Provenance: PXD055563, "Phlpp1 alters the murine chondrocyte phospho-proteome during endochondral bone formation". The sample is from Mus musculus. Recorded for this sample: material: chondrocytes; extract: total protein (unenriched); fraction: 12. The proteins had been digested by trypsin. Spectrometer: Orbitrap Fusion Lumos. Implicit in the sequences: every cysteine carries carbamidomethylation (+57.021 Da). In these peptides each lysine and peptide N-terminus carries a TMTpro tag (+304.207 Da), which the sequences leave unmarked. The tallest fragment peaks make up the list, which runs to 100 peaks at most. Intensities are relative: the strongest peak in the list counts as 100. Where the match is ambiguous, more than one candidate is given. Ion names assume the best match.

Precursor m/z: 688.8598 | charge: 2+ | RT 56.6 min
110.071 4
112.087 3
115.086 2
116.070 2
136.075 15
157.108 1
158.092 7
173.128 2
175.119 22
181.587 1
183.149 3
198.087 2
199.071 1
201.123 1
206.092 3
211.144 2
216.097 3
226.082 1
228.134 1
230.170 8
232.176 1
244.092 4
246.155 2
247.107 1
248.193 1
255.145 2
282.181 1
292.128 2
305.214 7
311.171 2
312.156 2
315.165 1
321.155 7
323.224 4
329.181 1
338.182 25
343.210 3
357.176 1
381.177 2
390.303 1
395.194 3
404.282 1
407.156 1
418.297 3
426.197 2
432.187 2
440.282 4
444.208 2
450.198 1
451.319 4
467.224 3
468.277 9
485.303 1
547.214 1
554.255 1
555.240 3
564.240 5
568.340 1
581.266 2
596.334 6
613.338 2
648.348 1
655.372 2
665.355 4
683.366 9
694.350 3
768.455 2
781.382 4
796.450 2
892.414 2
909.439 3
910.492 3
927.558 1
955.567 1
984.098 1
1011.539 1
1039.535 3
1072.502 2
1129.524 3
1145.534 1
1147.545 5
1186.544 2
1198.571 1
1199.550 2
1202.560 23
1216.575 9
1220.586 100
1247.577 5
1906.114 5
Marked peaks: 338.182 is y2 | 175.119 is y1 | 136.075 is immonium Y | 468.277 is b1 | 683.366 is b3 | 158.092 is y1-NH3 | 305.214 is cleaved tag | 321.155 is y2-NH3 | 596.334 is b2 | 564.240 is y4-NH3 | 440.282 is a1 | 781.382 is y6 | 665.355 is b3-H2O | 910.492 is b5 | 909.439 is y7 | 694.350 is y5 | 467.224 is y3 | 1039.535 is b6 | 112.087 is immonium R-NH3 | 581.266 is y4 | 796.450 is b4 | 892.414 is y7-NH3 | 768.455 is a4 | 444.208 is internal SLNE | 655.372 is a3 | 311.171 is internal QSL-H2O | 329.181 is internal QSL | 568.340 is a2 | 315.165 is internal SLN | 407.156 is internal NEY | 450.198 is y3-NH3 | 357.176 is internal LNE | 1011.539 is a6 | 157.108 is y1-H2O
Assignment: YQSLNEYR (very high, 99%)
Modifications: only the fixed ones | Elemental formula: C55[13C]7H94N14[15N]2O19 | Calculated mass: 1375.7057 Da | Error: -0.5 ppm | Matched intensity: 40% | Bonds covered: 7 of 7 | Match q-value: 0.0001 | Organism: Mus musculus | Order not shown by the fragments: none